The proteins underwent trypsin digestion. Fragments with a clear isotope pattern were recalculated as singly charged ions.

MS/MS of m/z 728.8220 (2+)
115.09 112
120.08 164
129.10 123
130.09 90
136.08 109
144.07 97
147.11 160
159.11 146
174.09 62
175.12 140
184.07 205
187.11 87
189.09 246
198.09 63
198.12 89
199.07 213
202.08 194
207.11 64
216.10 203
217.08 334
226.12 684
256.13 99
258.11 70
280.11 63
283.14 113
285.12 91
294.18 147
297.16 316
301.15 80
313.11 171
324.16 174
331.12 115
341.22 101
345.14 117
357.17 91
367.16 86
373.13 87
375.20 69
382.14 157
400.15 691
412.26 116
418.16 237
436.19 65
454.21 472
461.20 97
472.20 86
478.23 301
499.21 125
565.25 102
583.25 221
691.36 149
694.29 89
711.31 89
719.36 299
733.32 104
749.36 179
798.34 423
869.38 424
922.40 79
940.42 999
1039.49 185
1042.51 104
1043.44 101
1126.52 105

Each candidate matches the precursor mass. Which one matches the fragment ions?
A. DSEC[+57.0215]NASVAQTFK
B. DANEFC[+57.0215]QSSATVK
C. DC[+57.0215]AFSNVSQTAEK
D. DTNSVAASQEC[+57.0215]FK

Candidate D.

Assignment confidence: confident
What each peak is: 120.08 [imm F], 129.10 [y1-18], 130.09 [y1-17], 147.11 [y1], 159.11 [SV-28 internal], 174.09 [NS-28 internal], 184.07 [NS-18 internal], 187.11 [SV internal], 189.09 [a2], 198.09 [TN-18 internal], 199.07 [b2-18], 202.08 [NS internal], 216.10 [TN internal], 217.08 [b2], 258.11 [QE internal], 283.14 [NSV-18 internal], 294.18 [y2], 301.15 [NSV internal], 313.11 [b3-18], 331.12 [b3], 345.14 [SQE internal], 400.15 [b4-18], 418.16 [b4], 454.21 [y3], 499.21 [b5-18], 565.25 [y4-18], 583.25 [y4], 694.29 [y5-17], 711.31 [y5], 798.34 [y6], 869.38 [y7], 922.40 [y8-18], 940.42 [y8], 1039.49 [y9], 1126.52 [y10]